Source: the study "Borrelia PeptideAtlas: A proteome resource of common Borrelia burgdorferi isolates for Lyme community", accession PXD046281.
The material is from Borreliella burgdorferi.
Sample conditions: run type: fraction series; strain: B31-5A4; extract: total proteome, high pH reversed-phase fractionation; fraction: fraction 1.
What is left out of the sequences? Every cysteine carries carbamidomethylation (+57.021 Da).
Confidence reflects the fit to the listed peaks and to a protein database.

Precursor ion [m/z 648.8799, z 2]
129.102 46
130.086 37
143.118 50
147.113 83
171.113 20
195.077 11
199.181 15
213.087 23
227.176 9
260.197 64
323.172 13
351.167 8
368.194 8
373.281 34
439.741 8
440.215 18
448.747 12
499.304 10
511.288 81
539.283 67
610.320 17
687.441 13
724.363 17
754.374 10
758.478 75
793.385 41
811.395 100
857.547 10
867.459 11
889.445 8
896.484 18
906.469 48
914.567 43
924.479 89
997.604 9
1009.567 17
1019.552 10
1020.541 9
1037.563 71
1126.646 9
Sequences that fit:
  (+42.01)-IGSIPWN(+0.98)IIIK [98%]
Elemental formula: C63H101N13O16 | Precursor mass error: -2.8 ppm | Share of listed intensity explained: 57% | Backbone bonds with an ion: 5 of 10 | Neutral mass: 1295.745 Da
Explained peaks:
147.113 → y1
260.197 → y2
373.281 → y3
997.604 → y8
499.304 → y8^2+
811.395 → b7
924.479 → b8
1037.563 → b9
129.102 → y1-H2O
130.086 → y1-NH3
793.385 → b7-H2O
906.469 → b8-H2O
1019.552 → b9-H2O
1020.541 → b9-NH3
896.484 → a8
1009.567 → a9
199.181 → int. II-CO
227.176 → int. II